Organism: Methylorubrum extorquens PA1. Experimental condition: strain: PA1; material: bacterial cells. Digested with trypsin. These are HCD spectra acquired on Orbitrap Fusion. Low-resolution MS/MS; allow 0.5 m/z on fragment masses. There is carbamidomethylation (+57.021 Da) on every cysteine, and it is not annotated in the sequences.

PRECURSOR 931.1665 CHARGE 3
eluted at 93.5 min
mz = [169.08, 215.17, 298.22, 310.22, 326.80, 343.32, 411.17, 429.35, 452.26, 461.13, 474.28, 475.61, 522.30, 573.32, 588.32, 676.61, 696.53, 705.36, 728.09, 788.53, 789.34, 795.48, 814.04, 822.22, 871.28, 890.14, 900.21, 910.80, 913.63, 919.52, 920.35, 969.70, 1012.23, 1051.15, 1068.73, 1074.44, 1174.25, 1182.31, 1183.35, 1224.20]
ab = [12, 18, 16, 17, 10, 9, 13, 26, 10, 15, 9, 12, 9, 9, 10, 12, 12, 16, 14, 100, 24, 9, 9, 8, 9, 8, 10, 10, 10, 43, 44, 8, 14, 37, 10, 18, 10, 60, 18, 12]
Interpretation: LTLTPGDAGQPPEALAGVLALTEDGTRK
Confidence: probable, 90%
Modifications: none
Formula: C121H203N33O42
Theoretical neutral mass: 2790.4763 Da
Mass error: +0.5 ppm
Matched intensity: 44%
Backbone bonds with an ion: 7 of 27
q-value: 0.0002
Neutral mass: 2790.478 Da
Order taken from the database: L1-T2, L3-T4, P5-A8, G9-P11, P12-G17, V18-A20, L21-T22, E23-K28
Assignments:
y6 705.36
y8 919.52
y17^2 871.28
y20^2 1012.23
y24^2 1182.31
y24^3 788.53
b2 215.17
b4 429.35
b17^2 795.48
b3-18 310.22
y25^3 or y16^2 822.22